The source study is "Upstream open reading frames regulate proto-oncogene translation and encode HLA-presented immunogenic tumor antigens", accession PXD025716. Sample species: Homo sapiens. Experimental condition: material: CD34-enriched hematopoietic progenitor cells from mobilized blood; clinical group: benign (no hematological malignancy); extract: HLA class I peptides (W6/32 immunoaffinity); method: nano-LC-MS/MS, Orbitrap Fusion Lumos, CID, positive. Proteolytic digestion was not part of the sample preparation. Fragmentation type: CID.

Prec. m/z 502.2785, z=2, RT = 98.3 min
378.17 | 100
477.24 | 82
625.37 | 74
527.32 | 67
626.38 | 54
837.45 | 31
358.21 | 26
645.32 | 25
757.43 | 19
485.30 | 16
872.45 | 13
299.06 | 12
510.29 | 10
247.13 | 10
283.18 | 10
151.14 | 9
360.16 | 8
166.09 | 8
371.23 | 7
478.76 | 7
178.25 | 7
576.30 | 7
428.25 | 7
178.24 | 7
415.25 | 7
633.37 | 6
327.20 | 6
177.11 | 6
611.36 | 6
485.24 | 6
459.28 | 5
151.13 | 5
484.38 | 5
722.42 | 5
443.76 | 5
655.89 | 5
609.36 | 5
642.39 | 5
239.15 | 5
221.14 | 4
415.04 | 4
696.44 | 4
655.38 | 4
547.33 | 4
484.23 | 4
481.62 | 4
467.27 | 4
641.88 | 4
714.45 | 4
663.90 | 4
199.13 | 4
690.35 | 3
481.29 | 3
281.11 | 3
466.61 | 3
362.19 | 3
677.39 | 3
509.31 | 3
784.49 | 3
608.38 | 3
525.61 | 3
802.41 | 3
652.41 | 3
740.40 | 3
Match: SLLNVVMDL
Match confidence: 99%
PTMs: none
Calculated mass: 1002.5420 Da
Cleavages seen: 6 of 8
Protein: Chromodomain-helicase-DNA-binding protein 4 (CHD4, Q14839)
Location: 1007-1015
Annotation: 378.17: y3+ | 477.24: y4+ | 527.32: b5+ | 626.38: b6+ | 757.43: b7+ | 872.45: b8+ | 510.29: b5-NH3+ | 247.13: y2+ | 360.16: y3-H2O+ | 576.30: y5+ | 428.25: b4+ | 327.20: int(LNV) | 609.36: b6-NH3+ | 690.35: y6+ | 509.31: b5-H2O+ | 608.38: b6-H2O+ | 740.40: b7-NH3+
Likely co-fragmented peptide: FPLPGLPDF (2+), giving 166.09: y1+ | 281.11: y2+ | 358.21: b3+ | 625.37: b6+ | 645.32: y6+ | 722.42: b7+ | 837.45: b8+